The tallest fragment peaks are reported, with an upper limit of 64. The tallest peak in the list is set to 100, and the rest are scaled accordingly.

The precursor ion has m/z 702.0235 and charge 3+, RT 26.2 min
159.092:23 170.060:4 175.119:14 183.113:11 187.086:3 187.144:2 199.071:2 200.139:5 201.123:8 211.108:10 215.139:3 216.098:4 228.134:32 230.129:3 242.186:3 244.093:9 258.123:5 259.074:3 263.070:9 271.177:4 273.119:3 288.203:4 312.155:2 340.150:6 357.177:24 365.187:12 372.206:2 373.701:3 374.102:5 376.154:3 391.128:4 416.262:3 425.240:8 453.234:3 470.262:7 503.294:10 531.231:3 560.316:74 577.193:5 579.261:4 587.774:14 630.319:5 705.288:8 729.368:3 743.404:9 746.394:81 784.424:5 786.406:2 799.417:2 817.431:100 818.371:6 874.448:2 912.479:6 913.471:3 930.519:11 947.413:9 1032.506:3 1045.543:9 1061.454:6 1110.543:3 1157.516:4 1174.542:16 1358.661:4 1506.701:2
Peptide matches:
1. INELKGEQM(+15.99)DIAWGSQIR: 99%
Modified residues: oxidation on M9; Formula: C90H146N26O30S; Precursor error: +3.2 ppm; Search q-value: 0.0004; Protein match: Peptide chain release factor 2 (prfB, L7VLT0); Protein positions: 278-295; Measured neutral mass: 2103.049 Da
Fragment assignments: 175.119 [y1], 288.203 [y2], 416.262 [y3], 503.294 [y4], 560.316 [y5], 746.394 [y6], 373.701 [y6^2+], 817.431 [y7], 930.519 [y8], 1045.543 [y9], 1506.701 [y13], 874.448 [y15^2+], 228.134 [b2], 357.177 [b3], 470.262 [b4], 784.424 [b7], 912.479 [b8], 1174.542 [b10], 587.774 [b10^2+], 1358.661 [b12], 271.177 [y2-NH3], 729.368 [y6-NH3], 365.187 [y6-NH3^2+], 799.417 [y7-H2O], 211.108 [b2-NH3], 340.150 [b3-NH3], 453.234 [b4-NH3], 1110.543 [b10-CH4SO], 1157.516 [b10-NH3], 579.261 [b10-NH3^2+], 200.139 [a2], 216.098 [internal SQ], 230.129 [internal AW-CO], 242.186 [internal LK], 244.093 [internal NE], 258.123 [internal AW], 263.070 [internal M(+15.99)D], 273.119 [internal GSQ], 376.154 [internal M(+15.99)DI], 391.128 [internal QM(+15.99)D], 159.092 [immonium W]

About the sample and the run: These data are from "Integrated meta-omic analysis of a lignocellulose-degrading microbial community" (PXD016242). Protease: trypsin. Mass spectrometer Q Exactive, fragmentation HCD.